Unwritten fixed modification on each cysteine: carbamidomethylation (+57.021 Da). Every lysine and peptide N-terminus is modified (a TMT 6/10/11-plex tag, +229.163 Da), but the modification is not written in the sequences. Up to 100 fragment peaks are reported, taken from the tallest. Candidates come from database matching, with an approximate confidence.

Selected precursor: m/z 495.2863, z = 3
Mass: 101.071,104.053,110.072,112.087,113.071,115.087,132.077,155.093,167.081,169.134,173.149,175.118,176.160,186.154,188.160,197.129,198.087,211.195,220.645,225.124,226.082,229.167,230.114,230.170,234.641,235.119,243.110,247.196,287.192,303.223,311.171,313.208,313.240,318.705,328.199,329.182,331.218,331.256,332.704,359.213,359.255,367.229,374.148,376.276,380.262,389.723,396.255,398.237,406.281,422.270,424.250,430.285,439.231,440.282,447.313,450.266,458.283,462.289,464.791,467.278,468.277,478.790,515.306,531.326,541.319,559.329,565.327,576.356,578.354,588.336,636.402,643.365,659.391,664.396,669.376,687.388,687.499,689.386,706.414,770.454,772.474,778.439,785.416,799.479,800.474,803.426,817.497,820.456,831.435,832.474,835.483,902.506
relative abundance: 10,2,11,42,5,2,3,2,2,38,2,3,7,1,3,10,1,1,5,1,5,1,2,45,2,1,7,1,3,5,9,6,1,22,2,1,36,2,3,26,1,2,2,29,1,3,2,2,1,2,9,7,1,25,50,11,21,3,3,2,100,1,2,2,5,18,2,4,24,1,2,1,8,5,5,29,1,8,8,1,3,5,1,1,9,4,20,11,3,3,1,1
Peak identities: {"y1": 376.276, "y2": 447.313, "y3": 578.354, "y4": 706.414, "y5": 820.456, "b1": 331.218, "b2": 468.277, "b2^2": 234.641, "b3": 565.327, "b4": 664.396, "b4^2": 332.704, "b5": 778.439, "b5^2": 389.723, "y1-NH3": 359.255, "y2-NH3": 430.285, "y4-NH3": 689.386, "y5-NH3": 803.426, "y6-NH3": 902.506, "b2-H2O": 450.266, "a1": 303.223, "a2": 440.282, "a4": 636.402, "int. PV-CO": 169.134, "int. PV": 197.129, "int. HP": 235.119, "int. NQ": 243.110, "int. PVN": 311.171, "int. NQM": 374.148, "int. PVNQ": 439.231, "imm. Q": 101.071, "imm. M": 104.053, "imm. H": 110.072, "whole tag": 230.170}
Peptide candidates: {"THPVNQMAK": "secure"}
Modifications: only the fixed ones | Chemical formula: C59[13C]8H112N16[15N]2O17S | Theoretical neutral mass: 1482.8383 Da | Intensity explained: 60% | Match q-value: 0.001 | From protein: Dual specificity protein kinase TTK (TTK, P33981) | Species: Homo sapiens | Peptide ends: one end was not made by the enzyme | Residues whose order the peaks leave open: none

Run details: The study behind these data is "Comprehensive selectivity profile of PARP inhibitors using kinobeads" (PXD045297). Taxon: Homo sapiens. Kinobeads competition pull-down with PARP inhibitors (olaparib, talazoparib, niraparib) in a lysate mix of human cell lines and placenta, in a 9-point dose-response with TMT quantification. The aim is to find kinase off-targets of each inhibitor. Sample details: material: lysate mix of HEK293, K-562, HepG2 cells and placenta; method: kinobeads pull-down, TMT labelled. Enzyme: trypsin.